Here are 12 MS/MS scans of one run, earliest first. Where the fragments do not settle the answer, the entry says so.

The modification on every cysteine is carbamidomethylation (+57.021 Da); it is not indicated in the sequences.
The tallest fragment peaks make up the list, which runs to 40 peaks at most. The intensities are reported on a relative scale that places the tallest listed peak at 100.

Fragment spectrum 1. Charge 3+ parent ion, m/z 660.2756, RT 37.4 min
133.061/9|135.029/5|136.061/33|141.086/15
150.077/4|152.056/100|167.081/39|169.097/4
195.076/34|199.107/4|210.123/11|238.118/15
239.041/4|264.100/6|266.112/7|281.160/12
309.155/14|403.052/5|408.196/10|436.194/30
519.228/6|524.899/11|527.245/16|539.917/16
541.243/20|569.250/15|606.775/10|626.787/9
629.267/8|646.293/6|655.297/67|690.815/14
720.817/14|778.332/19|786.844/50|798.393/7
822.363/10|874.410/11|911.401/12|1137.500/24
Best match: AS(ph)PAPGSGHPEGPGAHLDMN, probable, 90%
Formula: C79H120N25O31PS
Error: +0.5 ppm
Share of listed intensity explained: 32%
Protein's organism: Homo sapiens
Stretches of unproven order: A1-S2, P5-H9, P10-E11, G12-A15, H16-D18
Matched peaks: 786.844 [y16^2], 436.194 [PGSGH internal], 1137.500 [y11], 778.332 [y16-17^2], 238.118 [b3-98], 569.250 [y11^2], 309.155 [b4-98], 911.401 [y9], 822.363 [y17^2], 626.787 [b15-98^2], 133.061 [y1], 629.267 [y5], 264.100 [y2], 239.041 [b2]

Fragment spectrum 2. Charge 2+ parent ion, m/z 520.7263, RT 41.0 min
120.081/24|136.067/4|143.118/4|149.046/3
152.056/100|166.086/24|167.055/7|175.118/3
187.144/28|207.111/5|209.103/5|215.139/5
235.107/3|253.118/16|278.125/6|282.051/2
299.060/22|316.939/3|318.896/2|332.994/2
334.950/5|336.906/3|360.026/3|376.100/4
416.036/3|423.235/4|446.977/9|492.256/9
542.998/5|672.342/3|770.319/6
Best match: TIAHS(ph)PTSF, confident, 98%
Formula: C43H66N11O17P
Error: +0.5 ppm
Share of listed intensity explained: 38%
Protein's organism: Homo sapiens
Stretches of unproven order: T1-I2, A3-H4, S5-T7
Matched peaks: 187.144 [a2], 166.086 [y1], 120.081 [immonium F], 253.118 [y2], 492.256 [b5-98], 770.319 [b7-18], 215.139 [b2], 376.100 [AHS(ph) internal], 423.235 [b4], 235.107 [y2-18]

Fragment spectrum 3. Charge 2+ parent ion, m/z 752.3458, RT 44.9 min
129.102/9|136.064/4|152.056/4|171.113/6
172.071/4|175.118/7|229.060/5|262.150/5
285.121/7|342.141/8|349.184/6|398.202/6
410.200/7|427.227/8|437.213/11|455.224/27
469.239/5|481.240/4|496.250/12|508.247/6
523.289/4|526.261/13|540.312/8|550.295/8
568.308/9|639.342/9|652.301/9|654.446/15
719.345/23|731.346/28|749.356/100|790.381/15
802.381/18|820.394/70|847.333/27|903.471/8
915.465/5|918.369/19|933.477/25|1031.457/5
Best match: LGSGGTIAPS(ph)SFSSR, possible, 55%; LGSGGTIAPSS(ph)FSSR, possible, 45%
The doubt is over which residue is modified.
Protein's organism: Homo sapiens
Matched peaks (best match): 749.356 [y7-98], 820.394 [y8-98], 847.333 [y7], 455.224 [b6-18], 933.477 [y9-98], 918.369 [y8], 496.250 [y4], 568.308 [b7-18], 639.342 [b8-18], 652.301 [y6-98], 175.118 [y1], 171.113 [b2], 349.184 [y3], 262.150 [y2], 1031.457 [y9]

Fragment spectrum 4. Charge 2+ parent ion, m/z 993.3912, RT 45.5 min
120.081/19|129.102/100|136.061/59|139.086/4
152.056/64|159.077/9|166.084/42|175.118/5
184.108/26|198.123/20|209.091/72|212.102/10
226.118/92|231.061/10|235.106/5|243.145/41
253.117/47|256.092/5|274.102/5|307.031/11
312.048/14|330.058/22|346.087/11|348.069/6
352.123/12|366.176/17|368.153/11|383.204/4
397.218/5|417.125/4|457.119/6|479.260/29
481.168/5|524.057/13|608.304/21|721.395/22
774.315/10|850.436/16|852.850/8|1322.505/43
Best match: NKPGPNIES(ph)GNEDDDASF, probable, 90%
Formula: C78H117N22O37P
Error: -0.5 ppm
Share of listed intensity explained: 41%
Protein's organism: Homo sapiens
Stretches of unproven order: N1-K2, P3-G4, P5-N6, S9-A16
Matched peaks: 226.118 [b2-17], 253.117 [y2], 166.084 [y1], 243.145 [b2], 479.260 [PGPNI internal], 721.395 [b7], 608.304 [b6], 120.081 [immonium F], 366.176 [PGPN internal], 850.436 [b8], 346.087 [DDD internal], 274.102 [DAS internal], 397.218 [b4], 256.092 [DAS-18 internal], 235.106 [y2-18], 417.125 [DDDA internal]

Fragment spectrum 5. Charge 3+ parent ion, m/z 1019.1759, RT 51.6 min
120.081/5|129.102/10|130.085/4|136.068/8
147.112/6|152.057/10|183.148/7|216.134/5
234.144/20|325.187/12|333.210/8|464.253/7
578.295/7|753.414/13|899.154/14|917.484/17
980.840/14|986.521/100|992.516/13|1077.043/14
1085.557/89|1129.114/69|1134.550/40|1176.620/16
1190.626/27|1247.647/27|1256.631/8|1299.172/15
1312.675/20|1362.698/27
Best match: FDQQLS(ph)PGLRPRPQVPGEANPINMVSK, probable, 90%
Formula: C130H212N39O42PS
Error: -1.7 ppm
Share of listed intensity explained: 77%
Protein's organism: Homo sapiens
Stretches of unproven order: F1-S6, P7-R10, P11-V15, P16-N20, P21-I22
Matched peaks: 986.521 [p-98^3], 1085.557 [b20-98^2], 1129.114 [y21^2], 1134.550 [b20^2], 1247.647 [b23-98^2], 1190.626 [b22-98^2], 1362.698 [b25-98^2], 234.144 [y2], 917.484 [y17^2], 325.187 [PQV internal], 129.102 [y1-18], 333.210 [y3], 1256.631 [y12], 578.295 [y5], 464.253 [y4], 147.112 [y1], 120.081 [immonium F], 216.134 [y2-18], 130.085 [y1-17]

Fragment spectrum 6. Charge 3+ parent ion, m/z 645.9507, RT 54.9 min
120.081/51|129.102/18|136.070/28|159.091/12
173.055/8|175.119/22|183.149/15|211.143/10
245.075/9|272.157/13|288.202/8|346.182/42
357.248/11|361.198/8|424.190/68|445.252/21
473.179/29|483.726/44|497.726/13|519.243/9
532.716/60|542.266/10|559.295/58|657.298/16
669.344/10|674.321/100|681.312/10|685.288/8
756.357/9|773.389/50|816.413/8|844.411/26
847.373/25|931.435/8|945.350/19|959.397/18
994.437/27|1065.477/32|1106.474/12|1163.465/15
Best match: PLWHES(ph)DFAVDNVGNR, confident, 99%
Formula: C82H119N24O29P
Error: -0.5 ppm
Share of listed intensity explained: 66%
Protein's organism: Homo sapiens
Stretches of unproven order: P1-L2, W3-D7, F8-A9, G14-N15
Matched peaks: 674.321 [y6], 424.190 [b7-98^2], 559.295 [y5], 120.081 [immonium F], 773.389 [y7], 346.182 [y3], 1065.477 [b9-98], 473.179 [b7^2], 994.437 [b8-98], 847.373 [b7-98], 175.119 [y1], 445.252 [y4], 945.350 [b7], 657.298 [y6-17], 183.149 [a2], 497.726 [b8-98^2], 159.091 [immonium W], 542.266 [y5-17], 211.143 [b2], 756.357 [y7-17]

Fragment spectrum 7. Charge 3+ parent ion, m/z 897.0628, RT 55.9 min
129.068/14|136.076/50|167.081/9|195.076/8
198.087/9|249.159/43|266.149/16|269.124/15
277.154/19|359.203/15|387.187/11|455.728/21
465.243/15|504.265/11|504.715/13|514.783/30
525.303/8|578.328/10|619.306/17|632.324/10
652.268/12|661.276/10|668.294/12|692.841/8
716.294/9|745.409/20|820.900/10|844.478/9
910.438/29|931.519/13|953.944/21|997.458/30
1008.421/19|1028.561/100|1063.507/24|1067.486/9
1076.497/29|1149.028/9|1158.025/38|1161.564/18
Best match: none found

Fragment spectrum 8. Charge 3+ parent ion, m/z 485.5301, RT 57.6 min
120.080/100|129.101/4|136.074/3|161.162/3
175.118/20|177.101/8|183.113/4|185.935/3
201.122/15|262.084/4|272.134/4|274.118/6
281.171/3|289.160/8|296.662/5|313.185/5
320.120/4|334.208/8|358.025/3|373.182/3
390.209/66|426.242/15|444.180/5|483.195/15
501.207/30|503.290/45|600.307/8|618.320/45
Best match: TCS(ph)FGGFDLTNR, probable, 95%
Formula: C58H88N17O23PS
Error: -0.9 ppm
Share of listed intensity explained: 70%
Protein's organism: Homo sapiens
Stretches of unproven order: T1-C2, S3-F7
Matched peaks: 120.080 [immonium F], 390.209 [y3], 618.320 [y5], 503.290 [y4], 175.118 [y1], 600.307 [y5-18], 289.160 [y2], 262.084 [b2], 320.120 [GFD internal], 272.134 [y2-17], 373.182 [y3-17]

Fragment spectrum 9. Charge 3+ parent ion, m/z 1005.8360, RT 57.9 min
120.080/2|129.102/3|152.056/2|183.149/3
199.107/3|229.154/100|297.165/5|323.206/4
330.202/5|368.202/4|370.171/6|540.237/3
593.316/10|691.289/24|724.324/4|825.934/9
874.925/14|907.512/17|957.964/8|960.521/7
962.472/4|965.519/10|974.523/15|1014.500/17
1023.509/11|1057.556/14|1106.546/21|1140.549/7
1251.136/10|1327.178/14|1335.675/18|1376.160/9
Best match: RAS(ph)AGPAPGPVVTAEGLHPSLPSPTGNSTPL, probable, 90%
Formula: C128H208N37O45P
Error: -0.0 ppm
Share of listed intensity explained: 70%
Protein's organism: Homo sapiens
Stretches of unproven order: R1-A7, P8-V12, T13-H18, P19-L21, P22-S28, P30-L31
Matched peaks: 229.154 [y2], 691.289 [b7], 1106.546 [b23-18^2], 1014.500 [b21-18^2], 974.523 [b21-98^2], 874.925 [b18^2], 1023.509 [b21^2], 1251.136 [b27-98^2], 593.316 [b7-98], 825.934 [b18-98^2], 957.964 [b20-18^2], 1140.549 [b12], 370.171 [PTGN internal], 297.165 [b3-98], 330.202 [y3], 368.202 [b4-98], 199.107 [PT internal]

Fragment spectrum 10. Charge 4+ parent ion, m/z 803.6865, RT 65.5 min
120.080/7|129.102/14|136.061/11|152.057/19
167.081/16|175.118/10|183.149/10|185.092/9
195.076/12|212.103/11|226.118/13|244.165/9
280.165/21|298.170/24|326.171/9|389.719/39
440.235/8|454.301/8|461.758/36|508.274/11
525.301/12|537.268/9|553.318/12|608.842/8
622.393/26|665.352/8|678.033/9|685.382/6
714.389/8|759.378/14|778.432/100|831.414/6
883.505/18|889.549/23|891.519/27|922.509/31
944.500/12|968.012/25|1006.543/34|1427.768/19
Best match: PSLLNPTGSILVSS(ph)PLKPNPLDLPQLQHR, possible, 45%; PSLLNPTGS(ph)ILVSSPLKPNPLDLPQLQHR, unlikely, 20%; PSLLNPTGSILVS(ph)SPLKPNPLDLPQLQHR, unlikely, 15%; PSLLNPT(ph)GSILVSSPLKPNPLDLPQLQHR, unlikely, 5%
The doubt is over which residue is modified.
Protein's organism: Homo sapiens
Matched peaks (best match): 778.432 [y6], 389.719 [y6^2], 1006.543 [y8], 891.519 [y7], 280.165 [b3-18], 1427.768 [y12], 883.505 [y15^2], 167.081 [b2-18], 226.118 [PQ internal], 525.301 [b5], 553.318 [y4], 212.103 [NP internal], 508.274 [b5-17], 175.118 [y1], 326.171 [PLD internal], 537.268 [PNPLD internal], 185.092 [b2], 714.389 [y12^2], 608.842 [y10^2], 440.235 [y3]

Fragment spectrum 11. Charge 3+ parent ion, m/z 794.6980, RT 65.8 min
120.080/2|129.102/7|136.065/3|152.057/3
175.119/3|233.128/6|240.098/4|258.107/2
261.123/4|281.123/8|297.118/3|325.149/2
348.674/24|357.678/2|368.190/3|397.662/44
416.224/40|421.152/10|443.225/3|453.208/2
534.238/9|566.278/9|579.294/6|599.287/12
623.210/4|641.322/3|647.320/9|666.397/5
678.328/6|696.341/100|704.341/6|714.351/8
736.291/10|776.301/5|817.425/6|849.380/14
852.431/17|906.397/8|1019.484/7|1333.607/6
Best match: SDPYCLLGIEQGVGVPGGS(ph)PGSR, confident, 99%
Formula: C98H157N28O37PS
Error: -0.0 ppm
Share of listed intensity explained: 81%
Protein's organism: Homo sapiens
Stretches of unproven order: S1-C5, E10-G12, V13-V15, P16-S19, P20-S22
Matched peaks: 696.341 [y8-98], 397.662 [y8^2], 416.224 [y4], 348.674 [y8-98^2], 852.431 [y10-98], 849.380 [b7], 599.287 [y7-98], 421.152 [PYC internal], 736.291 [b6], 534.238 [PYCL internal], 647.320 [PYCLL internal], 906.397 [b8], 1019.484 [b9], 233.128 [PY-28 internal], 704.341 [PYCLLG internal], 1333.607 [b12], 776.301 [y8-18], 623.210 [b5], 261.123 [PY internal], 240.098 [EQ-18 internal], 175.119 [y1], 258.107 [EQ internal]

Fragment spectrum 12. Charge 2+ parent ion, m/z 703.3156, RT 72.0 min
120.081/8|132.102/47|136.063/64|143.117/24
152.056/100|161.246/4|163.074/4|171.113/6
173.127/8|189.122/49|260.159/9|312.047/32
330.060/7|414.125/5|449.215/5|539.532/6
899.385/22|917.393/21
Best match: IGTSTSFDS(ph)GIAGL, unlikely, 20%; IGTSTS(ph)FDSGIAGL, unlikely, 20%; IGTS(ph)TSFDSGIAGL, unlikely, 20%; IGTST(ph)SFDSGIAGL, unlikely, 10%
The doubt is over which residue is modified.
Matched peaks (best match): 189.122 [y2], 132.102 [y1], 143.117 [a2], 260.159 [y3], 120.081 [immonium F], 171.113 [b2]

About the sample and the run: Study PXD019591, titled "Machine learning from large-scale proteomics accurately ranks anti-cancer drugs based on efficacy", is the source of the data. The sample was obtained from Homo sapiens. Proteomic and phosphoproteomic profiling of a panel of AML, esophageal and hepatocellular carcinoma cell lines, each grown in three independent cultures, to train a machine learning model that ranks anti-cancer drugs by efficacy. Runs are basal profiles without drug treatment. Sample details: material: cancer cell line. The sample was digested using trypsin. Recorded on Q Exactive Plus.